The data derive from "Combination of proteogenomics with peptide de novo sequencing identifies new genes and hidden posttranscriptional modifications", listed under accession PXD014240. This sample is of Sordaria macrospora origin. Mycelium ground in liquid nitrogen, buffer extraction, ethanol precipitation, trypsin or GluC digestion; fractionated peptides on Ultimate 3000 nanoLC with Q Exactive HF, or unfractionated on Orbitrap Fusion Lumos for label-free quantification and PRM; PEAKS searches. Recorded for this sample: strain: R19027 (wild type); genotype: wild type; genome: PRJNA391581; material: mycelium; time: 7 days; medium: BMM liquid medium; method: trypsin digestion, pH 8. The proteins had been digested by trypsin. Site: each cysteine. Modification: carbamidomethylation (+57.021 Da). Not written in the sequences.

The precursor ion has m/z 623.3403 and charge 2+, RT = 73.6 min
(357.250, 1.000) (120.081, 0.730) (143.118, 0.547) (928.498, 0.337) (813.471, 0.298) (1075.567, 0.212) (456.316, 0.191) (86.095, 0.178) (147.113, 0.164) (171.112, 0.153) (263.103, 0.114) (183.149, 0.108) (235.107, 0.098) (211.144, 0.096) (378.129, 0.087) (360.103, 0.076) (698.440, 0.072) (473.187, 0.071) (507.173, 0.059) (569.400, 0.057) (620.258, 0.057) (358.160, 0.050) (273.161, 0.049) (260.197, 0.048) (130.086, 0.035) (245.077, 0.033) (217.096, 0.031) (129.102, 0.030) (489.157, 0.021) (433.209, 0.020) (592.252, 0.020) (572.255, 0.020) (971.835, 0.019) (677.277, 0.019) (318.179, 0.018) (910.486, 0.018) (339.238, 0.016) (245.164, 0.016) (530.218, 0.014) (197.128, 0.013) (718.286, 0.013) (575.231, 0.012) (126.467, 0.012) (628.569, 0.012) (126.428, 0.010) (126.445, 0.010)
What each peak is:
- 147.113: y1
- 260.197: y2
- 357.250: y3
- 456.316: y4
- 569.400: y5
- 698.440: y6
- 813.471: y7
- 928.498: y8
- 1075.567: y9
- 171.112: b2
- 318.179: b3
- 433.209: b4
- 677.277: b6
- 129.102: y1-H2O
- 130.086: y1-NH3
- 339.238: y3-H2O
- 910.486: y8-H2O
- 530.218: b5-H2O
- 143.118: a2
- 183.149: int(PI-CO)
- 197.128: int(VP)
- 211.144: int(PI)
- 235.107: int(FD-CO)
- 245.077: int(DE)
- 263.103: int(FD)
- 358.160: int(DEI)
- 360.103: int(DDE)
- 378.129: int(FDD)
- 473.187: int(DDEI)
- 507.173: int(FDDE)
- 86.095: imm(L/I)
- 120.081: imm(F)
Top hit: GLFDDEIVPIK
Est. probability: 0.99
Other possibilities: n/a
Molecular formula: C58H92N12O18 | Calculated monoisotopic mass: 1244.6653 Da | Mass error: +0.6 ppm | Matched intensity: 94% | Bonds covered: 9 of 10 | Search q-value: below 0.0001 | Source protein: 3-ketoacyl-CoA thiolase (SMACR_07268, A0A8S8ZS70) | Taxon: Sordaria macrospora | Specificity: one end was not made by the enzyme | Residues the ladder does not order: G1-L2